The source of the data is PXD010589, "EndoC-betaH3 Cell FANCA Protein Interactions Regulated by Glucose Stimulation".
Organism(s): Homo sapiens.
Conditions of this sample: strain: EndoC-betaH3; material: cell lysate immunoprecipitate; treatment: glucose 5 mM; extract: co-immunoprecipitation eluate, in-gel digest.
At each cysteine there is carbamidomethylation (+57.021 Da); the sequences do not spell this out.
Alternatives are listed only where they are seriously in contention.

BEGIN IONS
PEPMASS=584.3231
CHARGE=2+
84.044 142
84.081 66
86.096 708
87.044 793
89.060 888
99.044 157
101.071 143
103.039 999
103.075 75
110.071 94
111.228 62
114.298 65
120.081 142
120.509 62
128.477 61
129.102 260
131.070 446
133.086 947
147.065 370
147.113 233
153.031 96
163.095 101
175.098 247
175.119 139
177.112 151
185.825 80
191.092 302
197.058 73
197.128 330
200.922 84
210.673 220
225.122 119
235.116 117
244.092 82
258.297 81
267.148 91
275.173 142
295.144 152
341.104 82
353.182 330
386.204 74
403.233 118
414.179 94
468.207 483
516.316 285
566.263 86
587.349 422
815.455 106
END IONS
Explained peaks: a1 = 84.044, imm K-NH3 = 84.081, imm L/I = 86.096, imm Q = 101.071, y1-H2O = 129.102, y1 = 147.113, a2 = 197.128, b2 = 225.122, y3 = 275.173, b3 = 353.182, y4-NH3 = 386.204, y4 = 403.233, b4 = 468.207, y5 = 516.316, y6 = 587.349, y8 = 815.455
Peptide: (-18.01)-ELQDLALQGAK [99%]
Modifications: dehydration on the N-terminus | Monoisotopic mass: 1166.6295 Da | Explained intensity: 35% | Backbone bonds with an ion: 8 of 10 | Organism: Homo sapiens